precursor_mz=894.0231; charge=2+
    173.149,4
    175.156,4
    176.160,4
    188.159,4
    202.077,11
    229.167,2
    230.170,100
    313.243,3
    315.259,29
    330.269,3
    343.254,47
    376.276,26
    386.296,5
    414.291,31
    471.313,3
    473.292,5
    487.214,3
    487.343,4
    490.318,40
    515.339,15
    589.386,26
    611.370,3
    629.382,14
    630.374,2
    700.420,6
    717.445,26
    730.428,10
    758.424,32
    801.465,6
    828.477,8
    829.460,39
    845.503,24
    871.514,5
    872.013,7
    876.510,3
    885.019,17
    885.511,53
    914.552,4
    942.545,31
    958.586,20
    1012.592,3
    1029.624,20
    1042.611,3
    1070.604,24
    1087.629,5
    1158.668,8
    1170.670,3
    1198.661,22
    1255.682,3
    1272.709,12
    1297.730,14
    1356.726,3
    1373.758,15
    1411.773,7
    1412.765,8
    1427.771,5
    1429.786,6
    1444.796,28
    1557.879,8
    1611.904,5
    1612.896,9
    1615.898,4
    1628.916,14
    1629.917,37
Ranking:
* (tmt)-IATNEALQQVNK(tmt), probability 99%
Modified residues: a TMT 6/10/11-plex tag on the N-terminus and a TMT 6/10/11-plex tag on K12
Monoisotopic mass: 1786.0354 Da
Precursor mass error: -2.1 ppm
Share of listed intensity explained: 84%
Bond coverage: 11 of 11
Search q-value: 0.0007
Order not fixed by the main ion series: none
Peak identities: whole tag = 230.170, a(1) = 315.259, b(1) = 343.254, y(1) = 376.276, a(2) = 386.296, b(2) = 414.291, y(2)-NH3 = 473.292, a(3) = 487.343, y(2) = 490.318, b(3) = 515.339, y(3) = 589.386, b(4)-H2O = 611.370, b(4) = 629.382, y(4)-NH3 = 700.420, y(4) = 717.445, a(5) = 730.428, b(5) = 758.424, a(6) = 801.465, y(5)-NH3 = 828.477, b(6) = 829.460, y(5) = 845.503, precursor-H2O²⁺ = 885.019, precursor-NH3²⁺ = 885.511, a(7) = 914.552, b(7) = 942.545, y(6) = 958.586, y(7)-NH3 = 1012.592, y(7) = 1029.624, a(8) = 1042.611, b(8) = 1070.604, y(8) = 1158.668, a(9) = 1170.670, b(9) = 1198.661, y(9)-NH3 = 1255.682, y(9) = 1272.709, b(10) = 1297.730, y(10)-NH3 = 1356.726, y(10) = 1373.758, b(11) = 1411.773, b(11) 13C = 1412.765, y(11)-NH3 = 1427.771, y(11) = 1444.796

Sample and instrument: Species sampled: Chryseobacterium sp. P567. The enzyme used for digestion was trypsin. The fragmentation method was HCD, and the measurements were made on Orbitrap Exploris 480.